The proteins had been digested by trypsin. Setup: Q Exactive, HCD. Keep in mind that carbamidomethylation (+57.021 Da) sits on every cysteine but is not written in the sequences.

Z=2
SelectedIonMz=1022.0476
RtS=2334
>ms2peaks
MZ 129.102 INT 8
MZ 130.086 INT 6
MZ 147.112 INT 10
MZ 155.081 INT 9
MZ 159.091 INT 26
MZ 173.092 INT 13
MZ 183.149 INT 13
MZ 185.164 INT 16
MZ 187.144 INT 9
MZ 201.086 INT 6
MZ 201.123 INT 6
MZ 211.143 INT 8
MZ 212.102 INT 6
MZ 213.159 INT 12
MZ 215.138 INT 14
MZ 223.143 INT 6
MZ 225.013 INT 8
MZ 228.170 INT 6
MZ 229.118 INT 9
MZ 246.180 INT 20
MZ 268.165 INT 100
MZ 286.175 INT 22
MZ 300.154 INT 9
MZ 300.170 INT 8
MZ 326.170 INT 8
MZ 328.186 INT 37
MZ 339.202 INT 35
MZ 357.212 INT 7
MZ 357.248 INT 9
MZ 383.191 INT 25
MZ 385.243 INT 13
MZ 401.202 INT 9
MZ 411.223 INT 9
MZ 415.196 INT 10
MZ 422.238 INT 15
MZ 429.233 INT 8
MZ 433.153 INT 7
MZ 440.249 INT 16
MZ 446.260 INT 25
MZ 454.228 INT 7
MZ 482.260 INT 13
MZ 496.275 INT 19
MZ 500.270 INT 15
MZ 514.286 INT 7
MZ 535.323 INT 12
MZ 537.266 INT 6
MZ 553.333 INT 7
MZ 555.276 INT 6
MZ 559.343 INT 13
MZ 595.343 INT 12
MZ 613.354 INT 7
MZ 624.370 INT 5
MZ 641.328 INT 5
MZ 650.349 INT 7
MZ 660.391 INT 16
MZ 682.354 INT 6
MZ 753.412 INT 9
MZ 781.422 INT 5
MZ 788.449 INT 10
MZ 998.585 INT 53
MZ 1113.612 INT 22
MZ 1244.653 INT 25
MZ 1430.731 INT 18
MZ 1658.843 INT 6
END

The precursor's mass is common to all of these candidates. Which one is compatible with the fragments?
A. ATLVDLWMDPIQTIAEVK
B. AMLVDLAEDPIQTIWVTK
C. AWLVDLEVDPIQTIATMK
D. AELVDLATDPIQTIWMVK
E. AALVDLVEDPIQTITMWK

A
b and y ions matched: 16 for A, 1 for B, 1 for C, 3 for D and 1 for E.

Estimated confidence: confident
Peaks accounted for: y(1)-18 (129.10), y(1)-17 (130.09), y(1) (147.11), b(2)-18 (155.08), immonium W (159.09), b(2) (173.09), PI-28 internal (183.15), LV-28 internal (185.16), TL-28 internal (187.14), AE internal (201.09), DL-28 internal (201.12), PI internal (211.14), LV internal (213.16), TL internal (215.14), y(2)-18 (228.17), DL internal (229.12), y(2) (246.18), b(3)-18 (268.17), b(3) (286.18), AEV internal (300.15), LW internal (300.17), DPI internal (326.17), LVD internal (328.19), PIQ internal (339.20), y(3)-18 (357.21), a(4) (357.25), b(4) (385.24), DLW internal (415.20), y(4)-17 (429.23), WMD internal (433.15), PIQT internal (440.25), y(4) (446.26), DPIQ internal (454.23), b(5)-18 (482.26), b(5) (500.27), PIQTI internal (553.33), y(5) (559.34), b(6)-18 (595.34), b(6) (613.35), PIQTIA internal (624.37), y(6) (660.39), b(7)-18 (781.42), y(7) (788.45), y(9) (998.59), y(10) (1113.61), y(11) (1244.65), y(12) (1430.73), y(14) (1658.84)